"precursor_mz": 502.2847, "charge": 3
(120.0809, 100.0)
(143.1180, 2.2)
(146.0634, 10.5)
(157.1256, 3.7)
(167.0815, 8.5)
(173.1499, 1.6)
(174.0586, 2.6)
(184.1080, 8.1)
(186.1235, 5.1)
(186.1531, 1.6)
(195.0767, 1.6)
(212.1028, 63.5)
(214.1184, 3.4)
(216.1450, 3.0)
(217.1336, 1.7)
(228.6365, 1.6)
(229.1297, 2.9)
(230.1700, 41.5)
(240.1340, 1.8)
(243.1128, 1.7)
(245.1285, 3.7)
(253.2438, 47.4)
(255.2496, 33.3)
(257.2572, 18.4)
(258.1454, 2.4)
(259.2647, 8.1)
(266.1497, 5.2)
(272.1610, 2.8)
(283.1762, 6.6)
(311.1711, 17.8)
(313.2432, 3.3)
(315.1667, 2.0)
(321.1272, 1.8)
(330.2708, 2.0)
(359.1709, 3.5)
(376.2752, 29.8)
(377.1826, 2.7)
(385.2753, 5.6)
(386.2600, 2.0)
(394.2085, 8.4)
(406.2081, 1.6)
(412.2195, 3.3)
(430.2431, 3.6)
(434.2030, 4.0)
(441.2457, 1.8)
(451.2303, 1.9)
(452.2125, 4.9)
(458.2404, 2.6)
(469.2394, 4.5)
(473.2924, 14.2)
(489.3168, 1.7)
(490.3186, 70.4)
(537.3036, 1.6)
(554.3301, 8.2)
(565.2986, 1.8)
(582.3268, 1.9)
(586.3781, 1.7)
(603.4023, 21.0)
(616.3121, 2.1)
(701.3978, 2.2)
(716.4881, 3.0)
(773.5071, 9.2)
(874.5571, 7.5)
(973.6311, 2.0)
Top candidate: [Acetyl]-MFPNVTGLLNK[TMT6plex] - 99%
Elemental formula: C66[13C]4H114N15[15N]O18S
Backbone bonds with an ion: 9 of 10
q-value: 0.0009
Measured neutral mass: 1503.832 Da
Stretches of unproven order: P3-N4
Assignments: 120.0809 = immonium F, 490.3186 = y2, 212.1028 = internal PN, 230.1700 = tag ion, 376.2752 = y1, 603.4023 = y3, 311.1711 = internal PNV, 473.2924 = y2-NH3, 146.0634 = a1, 773.5071 = y5, 184.1080 = internal PN-CO, 874.5571 = y6, 186.1235 = internal NV-CO, 469.2394 = internal PNVTG, 245.1285 = internal FP, 359.1709 = internal FPN, 214.1184 = internal NV, 412.2195 = internal PNVT, 716.4881 = y4, 272.1610 = internal TGL, 174.0586 = b1, 458.2404 = internal FPNV, 258.1454 = internal VTG, 973.6311 = y7, 315.1667 = internal NVT, 582.3268 = internal PNVTGL, 240.1340 = internal VTG-H2O, 321.1272 = b2, 586.3781 = y3-NH3, 217.1336 = internal FP-CO

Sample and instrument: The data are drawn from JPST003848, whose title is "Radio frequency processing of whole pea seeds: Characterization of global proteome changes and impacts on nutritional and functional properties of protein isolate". The origin of the sample is Lathyrus oleraceus subsp. oleraceus. Sample conditions: material: seed protein isolate. Digest: trypsin. Spectra were acquired on Q Exactive.